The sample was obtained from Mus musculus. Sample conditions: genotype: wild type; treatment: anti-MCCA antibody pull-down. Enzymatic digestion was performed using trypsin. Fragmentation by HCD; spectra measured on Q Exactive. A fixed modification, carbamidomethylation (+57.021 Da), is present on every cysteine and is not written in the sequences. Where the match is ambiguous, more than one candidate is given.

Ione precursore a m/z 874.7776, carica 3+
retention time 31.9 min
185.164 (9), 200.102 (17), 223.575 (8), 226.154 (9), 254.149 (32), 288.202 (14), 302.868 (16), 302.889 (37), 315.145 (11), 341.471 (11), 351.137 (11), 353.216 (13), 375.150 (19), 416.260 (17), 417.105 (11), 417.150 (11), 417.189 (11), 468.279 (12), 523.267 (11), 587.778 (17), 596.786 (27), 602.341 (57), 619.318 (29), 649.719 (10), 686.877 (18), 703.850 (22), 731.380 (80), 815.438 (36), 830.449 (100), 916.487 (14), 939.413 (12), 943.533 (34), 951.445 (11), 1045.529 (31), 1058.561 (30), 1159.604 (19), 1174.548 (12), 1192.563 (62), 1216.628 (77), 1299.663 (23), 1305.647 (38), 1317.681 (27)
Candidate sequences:
- (fo)-LQVEHPVTEMITGTDLVEWQLR 0.45
Observed mass: 2621.311 Da
Fragment matches: 288.202 [y2], 315.145 [internal WQ], 375.150 [internal TGTD], 416.260 [y3], 587.778 [b10-H2O++], 596.786 [b10++], 602.341 [y4], 703.850 [b12++], 731.380 [y5], 830.449 [y6], 943.533 [y7], 1058.561 [y8], 1159.604 [y9], 1174.548 [b10-H2O], 1192.563 [b10], 1216.628 [y10], 1299.663 [y11-H2O], 1305.647 [b11], 1317.681 [y11]